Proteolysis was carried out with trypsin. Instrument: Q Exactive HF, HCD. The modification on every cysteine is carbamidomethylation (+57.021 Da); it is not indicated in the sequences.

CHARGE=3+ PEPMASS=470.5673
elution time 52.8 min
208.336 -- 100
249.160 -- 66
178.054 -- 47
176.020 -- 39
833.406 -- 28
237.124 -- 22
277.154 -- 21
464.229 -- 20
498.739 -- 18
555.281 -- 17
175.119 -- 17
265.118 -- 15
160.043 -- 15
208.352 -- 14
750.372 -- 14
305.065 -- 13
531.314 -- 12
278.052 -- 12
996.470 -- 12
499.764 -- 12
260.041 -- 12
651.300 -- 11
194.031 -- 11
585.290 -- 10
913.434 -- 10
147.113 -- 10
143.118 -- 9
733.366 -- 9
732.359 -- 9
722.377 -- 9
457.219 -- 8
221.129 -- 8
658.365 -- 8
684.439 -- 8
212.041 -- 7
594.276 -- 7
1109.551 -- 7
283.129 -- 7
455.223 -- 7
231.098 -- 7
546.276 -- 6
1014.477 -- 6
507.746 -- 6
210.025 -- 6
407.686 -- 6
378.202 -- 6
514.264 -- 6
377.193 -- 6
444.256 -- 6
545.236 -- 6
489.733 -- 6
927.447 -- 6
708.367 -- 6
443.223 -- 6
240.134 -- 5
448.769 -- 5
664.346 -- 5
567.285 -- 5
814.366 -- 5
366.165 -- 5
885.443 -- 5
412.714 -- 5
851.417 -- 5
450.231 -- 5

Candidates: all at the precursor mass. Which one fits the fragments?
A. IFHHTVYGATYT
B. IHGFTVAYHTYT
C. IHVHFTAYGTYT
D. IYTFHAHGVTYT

IYTFHAHGVTYT (D).

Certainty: near certain
Peaks accounted for: 249.160 a2, 265.118 y2-H2O, 277.154 b2, 283.129 y2, 366.165 y3-H2O, 378.202 b3, 455.223 b8-H2O++, 457.219 int TFHA, 464.229 b8++, 507.746 y9-H2O++, 555.281 b10-H2O++, 733.366 b6, 927.447 b8, 1014.477 y9-H2O, 1109.551 b10-H2O